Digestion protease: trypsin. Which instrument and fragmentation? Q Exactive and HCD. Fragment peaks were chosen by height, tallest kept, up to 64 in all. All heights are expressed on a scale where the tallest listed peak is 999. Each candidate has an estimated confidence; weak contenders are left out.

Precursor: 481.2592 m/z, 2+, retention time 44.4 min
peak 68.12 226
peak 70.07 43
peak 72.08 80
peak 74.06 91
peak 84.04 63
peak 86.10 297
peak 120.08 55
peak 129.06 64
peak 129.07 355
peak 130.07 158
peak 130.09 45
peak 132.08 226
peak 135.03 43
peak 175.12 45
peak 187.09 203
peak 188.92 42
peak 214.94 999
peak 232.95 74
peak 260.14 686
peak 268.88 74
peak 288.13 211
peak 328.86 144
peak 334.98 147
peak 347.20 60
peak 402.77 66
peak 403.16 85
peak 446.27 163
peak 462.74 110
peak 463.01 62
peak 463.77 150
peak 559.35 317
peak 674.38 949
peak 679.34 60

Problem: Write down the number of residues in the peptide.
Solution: Number of residues: 8.

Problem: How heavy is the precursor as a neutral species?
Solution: With 1.00728 as the proton mass, (m/z − 1.00728) × 2 = 960.504 Da.

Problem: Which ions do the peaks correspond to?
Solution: 674.38: y6, 260.14: a2, 559.35: y5, 86.10: Imm-L/I, 288.13: b2, 446.27: y4, 74.06: a1, 403.16: b3, 72.08: Imm-V, 347.20: y3, 175.12: y1

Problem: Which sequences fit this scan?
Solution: TWDLVTAR, confident

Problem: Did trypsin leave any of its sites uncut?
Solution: None present.

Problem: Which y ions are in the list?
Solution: y1, y3, y4, y5 and y6.

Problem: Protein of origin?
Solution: Ribosome biogenesis protein YTM1 (YTM1, Q12024), residues 314 to 321.